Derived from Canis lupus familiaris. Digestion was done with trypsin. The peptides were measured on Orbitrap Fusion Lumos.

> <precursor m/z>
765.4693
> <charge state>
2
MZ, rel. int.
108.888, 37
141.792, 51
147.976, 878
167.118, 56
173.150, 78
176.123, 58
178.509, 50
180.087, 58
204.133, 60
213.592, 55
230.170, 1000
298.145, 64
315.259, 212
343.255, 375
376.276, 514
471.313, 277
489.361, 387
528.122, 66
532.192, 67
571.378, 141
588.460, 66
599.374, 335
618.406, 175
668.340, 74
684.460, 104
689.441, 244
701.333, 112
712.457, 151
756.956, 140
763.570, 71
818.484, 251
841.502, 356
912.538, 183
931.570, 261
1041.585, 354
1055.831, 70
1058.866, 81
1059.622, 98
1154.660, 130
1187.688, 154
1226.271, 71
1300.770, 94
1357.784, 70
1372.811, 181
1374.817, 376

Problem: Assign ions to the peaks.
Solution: 376.276 = y1 +K(tmt), 489.361 = y2 +L, 618.406 = y3 +E, 689.441 = y4 +A, 818.484 = y5 +E, 931.570 = y6 +I, 1059.622 = y7 +Q, 1187.688 = y8 +Q, 343.255 = b1 +(tmt)-L, 471.313 = b2 +Q, 599.374 = b3 +Q, 712.457 = b4 +I, 841.502 = b5 +E, 912.538 = b6 +A, 1041.585 = b7 +E, 1154.660 = b8 +L, 315.259 = a1, 571.378 = a3, 684.460 = a4, 756.956 = precursor-NH3²⁺, 230.170 = intact tag

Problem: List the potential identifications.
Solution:
  (tmt)-LQQIEAELK(tmt) | almost certain

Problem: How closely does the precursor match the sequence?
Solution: The expected m/z is 765.4688, making the error +0.7 ppm.